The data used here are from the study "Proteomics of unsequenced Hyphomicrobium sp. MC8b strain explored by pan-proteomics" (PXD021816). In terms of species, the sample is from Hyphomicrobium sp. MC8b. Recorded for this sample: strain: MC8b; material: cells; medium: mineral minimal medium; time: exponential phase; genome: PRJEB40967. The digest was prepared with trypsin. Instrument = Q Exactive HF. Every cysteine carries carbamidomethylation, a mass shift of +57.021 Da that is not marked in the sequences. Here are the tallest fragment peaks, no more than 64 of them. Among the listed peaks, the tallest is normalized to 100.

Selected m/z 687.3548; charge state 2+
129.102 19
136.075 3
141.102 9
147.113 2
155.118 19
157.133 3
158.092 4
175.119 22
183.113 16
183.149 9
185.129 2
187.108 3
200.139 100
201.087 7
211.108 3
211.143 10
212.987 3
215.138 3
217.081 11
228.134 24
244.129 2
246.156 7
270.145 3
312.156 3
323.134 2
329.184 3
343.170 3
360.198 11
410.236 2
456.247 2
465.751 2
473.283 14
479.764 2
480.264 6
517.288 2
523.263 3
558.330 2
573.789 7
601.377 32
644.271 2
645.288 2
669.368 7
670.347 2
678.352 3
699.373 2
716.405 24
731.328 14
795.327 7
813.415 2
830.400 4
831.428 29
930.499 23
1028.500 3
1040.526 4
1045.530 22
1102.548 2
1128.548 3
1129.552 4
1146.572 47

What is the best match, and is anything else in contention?
1. NITDVDDKINAR	0.99

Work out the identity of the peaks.
200.14 a2
1146.57 y10
601.38 y5
831.43 y7
716.41 y6
228.13 b2
930.50 y8
1045.53 y9
175.12 y1
473.28 y4
217.08 internal TD
360.20 y3
246.16 y2
573.79 y10++
1129.55 y10-NH3
158.09 y1-NH3
329.18 b3
1128.55 b10
343.17 y3-NH3
211.11 b2-NH3
312.16 b3-NH3
678.35 p-H2O++
523.26 y9++
1028.50 y9-NH3
215.14 internal IT
813.42 y7-H2O
465.75 y8++
244.13 internal DK
699.37 y6-NH3

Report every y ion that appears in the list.
y1, y2, y3, y4, y5, y6, y7, y8, y9 and y10.

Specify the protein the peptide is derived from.
Cysteine--tRNA ligase (cysS, A0A1I7NWU6, Hyphomicrobium facile), residues 69 to 80; the same sequence is also encoded elsewhere (other genes: 1).

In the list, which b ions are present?
b2, b3 and b10.

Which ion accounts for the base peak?
Identity of m/z 200.139: a2 - the first 2 residues (NI), charge 1+, minus CO.